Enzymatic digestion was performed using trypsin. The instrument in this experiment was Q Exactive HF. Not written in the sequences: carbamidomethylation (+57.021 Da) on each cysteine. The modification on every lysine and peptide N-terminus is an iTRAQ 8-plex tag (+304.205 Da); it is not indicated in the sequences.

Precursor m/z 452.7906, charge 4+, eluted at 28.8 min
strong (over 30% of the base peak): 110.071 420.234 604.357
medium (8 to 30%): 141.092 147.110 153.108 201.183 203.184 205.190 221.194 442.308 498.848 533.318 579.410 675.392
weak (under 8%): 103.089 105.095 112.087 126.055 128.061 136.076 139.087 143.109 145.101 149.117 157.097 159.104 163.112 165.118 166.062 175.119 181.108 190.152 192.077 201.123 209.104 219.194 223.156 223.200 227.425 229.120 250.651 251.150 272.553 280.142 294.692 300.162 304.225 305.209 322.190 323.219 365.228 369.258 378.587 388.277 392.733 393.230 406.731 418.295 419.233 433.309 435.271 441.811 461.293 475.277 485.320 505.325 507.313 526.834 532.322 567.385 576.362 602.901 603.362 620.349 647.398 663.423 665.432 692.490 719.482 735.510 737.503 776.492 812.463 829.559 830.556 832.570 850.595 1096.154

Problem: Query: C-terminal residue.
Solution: Lysine [K].

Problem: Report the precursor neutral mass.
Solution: The m/z less the proton mass (1.00728), all multiplied by 4, is 1807.133 Da.

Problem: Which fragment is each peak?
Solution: 442.308 y2 2+; 498.848 y3 2+; 567.385 y4 2+; 378.587 y4 3+; 602.901 y5 2+; 420.234 b1; 533.318 b2; 604.357 b3; 675.392 b4; 812.463 b5; 406.731 b5 2+; 505.325 a2; 576.362 a3; 647.398 a4; 251.150 int HI; 110.071 H immonium; 305.209 tag ion

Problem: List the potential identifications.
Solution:
* DIAAHIKK	0.98

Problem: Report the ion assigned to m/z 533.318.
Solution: m/z 533.318 = b2; the first 2 residues (DI), charge 1+.